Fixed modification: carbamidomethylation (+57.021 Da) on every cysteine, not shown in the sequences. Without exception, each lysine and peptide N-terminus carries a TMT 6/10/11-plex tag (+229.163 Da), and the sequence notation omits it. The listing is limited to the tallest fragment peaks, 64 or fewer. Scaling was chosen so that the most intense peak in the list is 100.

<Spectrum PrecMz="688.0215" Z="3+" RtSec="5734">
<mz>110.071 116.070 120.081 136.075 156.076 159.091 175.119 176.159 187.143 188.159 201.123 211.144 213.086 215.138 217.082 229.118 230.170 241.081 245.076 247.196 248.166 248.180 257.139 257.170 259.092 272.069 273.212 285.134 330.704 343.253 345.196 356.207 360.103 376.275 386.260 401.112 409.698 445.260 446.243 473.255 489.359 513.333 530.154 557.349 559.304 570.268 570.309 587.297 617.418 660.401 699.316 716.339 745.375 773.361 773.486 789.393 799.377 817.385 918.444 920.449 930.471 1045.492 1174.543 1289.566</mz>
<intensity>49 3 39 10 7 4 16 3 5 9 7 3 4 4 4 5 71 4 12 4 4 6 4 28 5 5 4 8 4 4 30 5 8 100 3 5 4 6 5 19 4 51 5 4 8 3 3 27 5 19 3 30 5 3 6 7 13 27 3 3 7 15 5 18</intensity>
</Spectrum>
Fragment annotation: 376.275 y(1) +K, 513.333 y(2) +H, 257.170 y(2)++, 660.401 y(3) +F, 330.704 y(3)++, 773.486 y(4) +L, 345.196 b(1) +D, 473.255 b(2) +Q, 587.297 b(3) +N, 716.339 b(4) +E, 817.385 b(5) +T, 930.471 b(6) +L, 1045.492 b(7) +D, 1174.543 b(8) +E, 1289.566 b(9) +D, 570.268 b(3)-NH3, 699.316 b(4)-NH3, 799.377 b(5)-H2O, 445.260 a(2), 559.304 a(3), 789.393 a(5), 187.143 internal TL-CO, 201.123 internal LD-CO, 215.138 internal TL, 217.082 internal DE-CO, 229.118 internal LD, 245.076 internal DE, 257.139 internal FH-CO, 285.134 internal FH, 360.103 internal DED, 110.071 H immonium, 120.081 F immonium, 230.170 intact tag
First choice: DQNETLDEDLFHK, probability 0.99
Mods: only the fixed ones; Elemental formula: C84[13C]8H142N20[15N]2O31; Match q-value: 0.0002; Protein's organism: Homo sapiens; Neutral mass: 2061.043 Da; Stretches of unproven order: none

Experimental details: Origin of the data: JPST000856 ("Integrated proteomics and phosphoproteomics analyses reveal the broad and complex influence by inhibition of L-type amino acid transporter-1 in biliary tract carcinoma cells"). The analysed material came from Homo sapiens. Recorded for this sample: strain: KKU-213; material: biliary tract cancer cells; extract: whole proteome. The protease used was trypsin. Analysis was carried out on Q Exactive.